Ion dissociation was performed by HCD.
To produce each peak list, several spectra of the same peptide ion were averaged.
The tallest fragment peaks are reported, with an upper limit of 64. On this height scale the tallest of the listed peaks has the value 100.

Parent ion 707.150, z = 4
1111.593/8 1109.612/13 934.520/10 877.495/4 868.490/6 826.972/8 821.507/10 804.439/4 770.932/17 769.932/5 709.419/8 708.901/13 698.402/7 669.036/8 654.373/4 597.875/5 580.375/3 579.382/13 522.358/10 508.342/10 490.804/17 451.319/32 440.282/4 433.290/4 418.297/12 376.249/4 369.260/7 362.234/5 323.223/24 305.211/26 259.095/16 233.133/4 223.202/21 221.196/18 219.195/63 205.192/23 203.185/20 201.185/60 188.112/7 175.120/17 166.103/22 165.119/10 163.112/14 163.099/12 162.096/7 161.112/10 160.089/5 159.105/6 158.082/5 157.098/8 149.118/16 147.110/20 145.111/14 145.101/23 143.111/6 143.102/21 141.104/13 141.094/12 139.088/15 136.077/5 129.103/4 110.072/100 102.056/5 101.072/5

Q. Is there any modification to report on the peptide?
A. Yes, this peptide has an iTRAQ 8-plex tag on the N-terminus, an iTRAQ 8-plex tag on K1 and an iTRAQ 8-plex tag on K17.

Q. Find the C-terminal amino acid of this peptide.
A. Lysine, written K.

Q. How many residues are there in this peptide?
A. A total of 17 residues.

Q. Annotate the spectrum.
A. {"y1": 451.319, "y2": 508.342, "y3": 579.382, "y5": 821.507, "b1^2+": 369.260, "b2^2+": 433.290, "b3^2+": 490.804, "b5^2+": 597.875, "b9^2+": 826.972, "b10^2+": 877.495, "b11^2+": 934.520, "b12^3+": 669.036, "b10-18^2+": 868.490, "immonium Q": 101.072, "immonium E": 102.056, "immonium H": 110.072, "whole tag": 305.211}

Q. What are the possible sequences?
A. [iTRAQ8plex]-K[iTRAQ8plex]QDLTSEEITNHIEAGK[iTRAQ8plex]
Assignment confidence: confident, 99%
Not ruled out: none in contention

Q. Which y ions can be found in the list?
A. y1, y2, y3 and y5.

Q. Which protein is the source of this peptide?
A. Recombination-associated protein RdgC (rdgC, P36767), residues 211 to 227.

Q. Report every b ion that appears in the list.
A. b1, b2, b3, b5, b9, b10, b11 and b12.

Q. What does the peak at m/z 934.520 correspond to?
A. Peak at m/z 934.520, assigned b11^2+: the first 11 residues (KQDLTSEEITN), charge 2+.